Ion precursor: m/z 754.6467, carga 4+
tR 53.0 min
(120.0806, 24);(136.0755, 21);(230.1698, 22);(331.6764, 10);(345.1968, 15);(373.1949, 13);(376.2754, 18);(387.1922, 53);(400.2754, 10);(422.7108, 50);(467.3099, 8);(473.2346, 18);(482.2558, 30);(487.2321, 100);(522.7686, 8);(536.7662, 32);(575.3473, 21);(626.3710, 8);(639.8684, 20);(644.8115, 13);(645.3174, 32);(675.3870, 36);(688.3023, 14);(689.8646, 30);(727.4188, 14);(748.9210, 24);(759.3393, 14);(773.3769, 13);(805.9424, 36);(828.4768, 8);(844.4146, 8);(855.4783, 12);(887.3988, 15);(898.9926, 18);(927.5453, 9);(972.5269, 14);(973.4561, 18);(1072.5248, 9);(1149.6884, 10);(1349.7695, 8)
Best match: [+229.1629]-N[+0.9840]HYQAEVFSVNFAESEEAK[+229.1629]K[+229.1629]
Match confidence: firm, 99%
Molecular formula: C127[13C]12H210N29[15N]3O42
Error: -0.6 ppm
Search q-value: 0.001
Precursor neutral mass: 3014.558 Da
Stretches of unproven order: S15-E16, E17-K19
Peak annotations: {"y1": 376.28, "y4 2+": 467.31, "y6": 1149.69, "y6 2+": 575.35, "y7 2+": 639.87, "y8": 1349.77, "y8 2+": 675.39, "y9 2+": 748.92, "y10 2+": 805.94, "y11 2+": 855.48, "y12 2+": 898.99, "y13 2+": 972.53, "b1": 345.20, "b2": 482.26, "b3": 645.32, "b4": 773.38, "b4 2+": 387.19, "b5": 844.41, "b5 2+": 422.71, "b6": 973.46, "b6 2+": 487.23, "b7": 1072.52, "b7 2+": 536.77, "b9-H2O 2+": 644.81, "immonium F": 120.08, "immonium Y": 136.08, "intact tag": 230.17}

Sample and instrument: The material is from Mus musculus. Sample conditions: strain: C57BL/6N; sex: male and female mixed in TMT set. Proteins were digested with trypsin. The instrument in this experiment was Orbitrap Exploris 240; ions were fragmented by HCD.